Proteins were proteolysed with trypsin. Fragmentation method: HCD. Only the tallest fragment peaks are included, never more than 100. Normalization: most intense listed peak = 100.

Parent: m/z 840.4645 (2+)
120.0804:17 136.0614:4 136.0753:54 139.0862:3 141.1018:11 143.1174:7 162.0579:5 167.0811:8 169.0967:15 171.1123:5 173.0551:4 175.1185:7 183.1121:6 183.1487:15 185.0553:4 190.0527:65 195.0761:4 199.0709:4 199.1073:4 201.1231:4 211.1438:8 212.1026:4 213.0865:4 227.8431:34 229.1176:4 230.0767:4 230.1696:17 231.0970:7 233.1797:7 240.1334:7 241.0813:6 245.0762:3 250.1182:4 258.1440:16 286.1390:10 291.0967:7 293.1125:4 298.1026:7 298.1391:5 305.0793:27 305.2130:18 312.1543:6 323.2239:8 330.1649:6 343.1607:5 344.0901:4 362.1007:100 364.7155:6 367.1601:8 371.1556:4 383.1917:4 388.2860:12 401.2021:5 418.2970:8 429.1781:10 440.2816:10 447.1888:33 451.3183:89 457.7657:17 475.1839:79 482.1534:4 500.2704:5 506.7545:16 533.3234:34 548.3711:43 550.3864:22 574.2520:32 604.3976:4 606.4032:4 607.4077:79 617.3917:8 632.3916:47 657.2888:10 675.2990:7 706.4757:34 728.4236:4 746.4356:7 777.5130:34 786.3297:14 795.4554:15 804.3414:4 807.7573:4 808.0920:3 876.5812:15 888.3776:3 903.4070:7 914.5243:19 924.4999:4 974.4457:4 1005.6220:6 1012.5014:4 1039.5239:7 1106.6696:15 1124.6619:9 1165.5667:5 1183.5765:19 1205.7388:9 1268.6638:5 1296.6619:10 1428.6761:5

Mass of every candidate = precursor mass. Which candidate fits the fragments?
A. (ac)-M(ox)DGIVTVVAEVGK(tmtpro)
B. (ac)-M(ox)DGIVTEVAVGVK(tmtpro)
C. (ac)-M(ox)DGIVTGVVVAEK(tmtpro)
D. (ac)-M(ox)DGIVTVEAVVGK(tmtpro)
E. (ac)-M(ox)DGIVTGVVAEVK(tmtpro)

Selected: B, (ac)-M(ox)DGIVTEVAVGVK(tmtpro).

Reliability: 0.99
Marked peaks: [(451.3183, "y1"), (550.3864, "y2"), (607.4077, "y3"), (706.4757, "y4"), (777.5130, "y5"), (876.5812, "y6"), (1005.6220, "y7"), (1106.6696, "y8"), (1205.7388, "y9"), (190.0527, "b1"), (305.0793, "b2"), (362.1007, "b3"), (475.1839, "b4"), (574.2520, "b5"), (675.2990, "b6"), (804.3414, "b7"), (903.4070, "b8"), (974.4457, "b9"), (241.0813, "b2-CH4SO"), (298.1026, "b3-CH4SO"), (344.0901, "b3-H2O"), (657.2888, "b6-H2O"), (786.3297, "b7-H2O"), (162.0579, "a1"), (447.1888, "a4"), (143.1174, "internal GI-CO"), (171.1123, "internal GI"), (173.0551, "internal DG"), (183.1121, "internal VT-H2O"), (201.1231, "internal VT"), (213.0865, "internal TE-H2O"), (229.1176, "internal EV"), (231.0970, "internal TE"), (286.1390, "internal DGI"), (312.1543, "internal VTE-H2O"), (330.1649, "internal VTE"), (401.2021, "internal TEVA"), (305.2130, "whole tag")]